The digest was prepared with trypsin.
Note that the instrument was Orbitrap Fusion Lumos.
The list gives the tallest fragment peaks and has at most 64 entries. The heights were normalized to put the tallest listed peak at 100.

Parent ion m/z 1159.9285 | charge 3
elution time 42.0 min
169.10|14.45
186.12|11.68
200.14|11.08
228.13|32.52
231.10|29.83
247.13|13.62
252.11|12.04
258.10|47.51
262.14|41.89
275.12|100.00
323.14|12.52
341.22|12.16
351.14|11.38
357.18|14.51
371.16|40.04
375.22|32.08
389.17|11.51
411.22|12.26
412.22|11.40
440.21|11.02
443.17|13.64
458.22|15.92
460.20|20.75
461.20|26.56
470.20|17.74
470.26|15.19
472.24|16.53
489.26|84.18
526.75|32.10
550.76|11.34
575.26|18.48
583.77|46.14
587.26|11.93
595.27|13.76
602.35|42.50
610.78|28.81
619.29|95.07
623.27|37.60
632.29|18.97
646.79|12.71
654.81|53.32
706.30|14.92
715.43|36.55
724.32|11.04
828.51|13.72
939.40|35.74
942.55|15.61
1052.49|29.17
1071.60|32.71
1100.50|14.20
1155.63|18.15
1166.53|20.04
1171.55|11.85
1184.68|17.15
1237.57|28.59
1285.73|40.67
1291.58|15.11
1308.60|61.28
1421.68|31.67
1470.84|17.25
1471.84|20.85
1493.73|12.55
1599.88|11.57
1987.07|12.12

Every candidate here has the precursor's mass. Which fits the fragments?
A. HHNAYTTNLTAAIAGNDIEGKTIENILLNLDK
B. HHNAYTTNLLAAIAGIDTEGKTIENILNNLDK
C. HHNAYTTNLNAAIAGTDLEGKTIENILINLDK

Answer: C
Matched b and y ions per candidate: 21 for A, 14 for B and 28 for C.

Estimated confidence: firm, 99%
Annotation: internal GK (186.12), internal NL-CO (200.14), internal NL (228.13), a2 (247.13), internal HN (252.11), y2 (262.14), b2 (275.12), internal HNA (323.14), internal NIL (341.22), internal IEN (357.18), b3-H2O (371.16), y3 (375.22), b3 (389.17), b4-NH3 (443.17), internal TIEN (458.22), b4 (460.20), b8-H2O++ (461.20), b8++ (470.20), internal IENI (470.26), y4-NH3 (472.24), y4 (489.26), b9++ (526.75), b10-NH3++ (575.26), b10++ (583.77), a5 (595.27), y5 (602.35), b11-NH3++ (610.78), b11++ (619.29), b5 (623.27), b12++ (654.81), b6-H2O (706.30), y6 (715.43), b6 (724.32), y7 (828.51), b8 (939.40), y8 (942.55), b9 (1052.49), y9 (1071.60), b10 (1166.53), y10 (1184.68), b11 (1237.57), y11 (1285.73), b12-NH3 (1291.58), b12 (1308.60), b13 (1421.68), y13 (1470.84), y13 isotope (1471.84), y14 (1599.88)